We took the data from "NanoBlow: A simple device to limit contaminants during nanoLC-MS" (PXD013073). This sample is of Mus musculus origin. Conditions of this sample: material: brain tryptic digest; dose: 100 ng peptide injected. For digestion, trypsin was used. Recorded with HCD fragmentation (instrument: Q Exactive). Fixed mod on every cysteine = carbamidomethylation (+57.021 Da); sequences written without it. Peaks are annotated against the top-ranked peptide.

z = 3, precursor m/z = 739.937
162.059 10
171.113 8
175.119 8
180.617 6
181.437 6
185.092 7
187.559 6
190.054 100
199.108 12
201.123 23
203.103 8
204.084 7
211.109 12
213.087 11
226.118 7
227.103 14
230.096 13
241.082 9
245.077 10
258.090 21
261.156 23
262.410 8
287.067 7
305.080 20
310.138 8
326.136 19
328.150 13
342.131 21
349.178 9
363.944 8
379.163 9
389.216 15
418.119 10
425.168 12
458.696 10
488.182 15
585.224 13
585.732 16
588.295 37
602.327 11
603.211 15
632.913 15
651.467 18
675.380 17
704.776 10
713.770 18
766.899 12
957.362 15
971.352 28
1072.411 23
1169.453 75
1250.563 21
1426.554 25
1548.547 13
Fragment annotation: 349.18 (y3) | 971.35 (y9) | 1072.41 (y10) | 1169.45 (y11) | 585.22 (y11(2+)) | 1426.55 (y13) | 713.77 (y13(2+)) | 957.36 (y17(2+)) | 190.05 (b1) | 305.08 (b2) | 704.78 (y13-18(2+)) | 241.08 (b2-64) | 287.07 (b2-18) | 162.06 (a1) | 310.14 (internal PET-18) | 328.15 (internal PET) | 342.13 (internal DPE) | 418.12 (internal CPC) | 488.18 (internal PETC)
Proposed peptide: [+42.0106]-M[+15.9949]DPETCPCPTGGSCTCSDK
Match confidence: fairly high, 90%
Modified residues: acetylation on the N-terminus and oxidation on M1
Monoisotopic mass: 2216.7789 Da
Explained intensity: 48%
Taxon: Mus musculus
Observed mass: 2216.789 Da